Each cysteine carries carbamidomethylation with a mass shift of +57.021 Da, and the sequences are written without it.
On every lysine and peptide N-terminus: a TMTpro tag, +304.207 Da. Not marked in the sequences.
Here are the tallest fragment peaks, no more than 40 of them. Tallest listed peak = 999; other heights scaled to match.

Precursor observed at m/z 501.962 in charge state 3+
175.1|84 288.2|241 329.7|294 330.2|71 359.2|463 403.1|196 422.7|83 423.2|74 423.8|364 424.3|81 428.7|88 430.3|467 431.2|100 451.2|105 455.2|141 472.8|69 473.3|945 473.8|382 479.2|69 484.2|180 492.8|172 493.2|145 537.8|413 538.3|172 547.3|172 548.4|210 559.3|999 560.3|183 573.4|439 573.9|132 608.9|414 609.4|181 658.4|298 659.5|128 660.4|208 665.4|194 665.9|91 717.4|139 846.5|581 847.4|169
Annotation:
- 175.1: y1 +R
- 288.2: y2 +I
- 359.2: y3 +A
- 430.3: y4 +A
- 559.3: y5 +E
- 658.4: y6 +V
- 329.7: y6++
- 422.7: y8++ +GE
- 479.2: y9++ +L
- 547.3: b2 +IE
- 660.4: b3 +L
- 717.4: b4 +G
- 846.5: b5 +E
- 423.8: b5++
- 473.3: b6++ +V
- 537.8: b7++ +E
- 573.4: b8++ +A
- 608.9: b9++ +A
- 665.4: b10++ +I
- 431.2: y4 13C
- 560.3: y5 13C
- 659.5: y6 13C
- 847.4: b5 13C
Possible sequences:
1. IELGEVEAAIR | 99%
Modifications: only the fixed ones; Elemental formula: C60[13C]7H115N15[15N]2O21; Calculated mass: 1502.8629 Da; Explained intensity: 75%; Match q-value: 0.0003; Protein's organism: Streptomyces formicae; Observed mass: 1502.864 Da; Order not fixed by the main ion series: I1-E2

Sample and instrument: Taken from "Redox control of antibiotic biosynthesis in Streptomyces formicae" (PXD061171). The sample was prepared from Streptomyces formicae. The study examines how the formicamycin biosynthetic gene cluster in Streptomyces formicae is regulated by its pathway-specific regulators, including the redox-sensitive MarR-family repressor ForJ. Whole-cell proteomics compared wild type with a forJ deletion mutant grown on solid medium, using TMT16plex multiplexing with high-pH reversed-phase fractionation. The sample: material: whole-cell biomass; medium: SFM agar; time: 5 days growth. The proteins underwent trypsin digestion. The spectra come from Orbitrap Eclipse, and fragmentation was by CID. Low-resolution MS/MS; allow 0.5 m/z on fragment masses.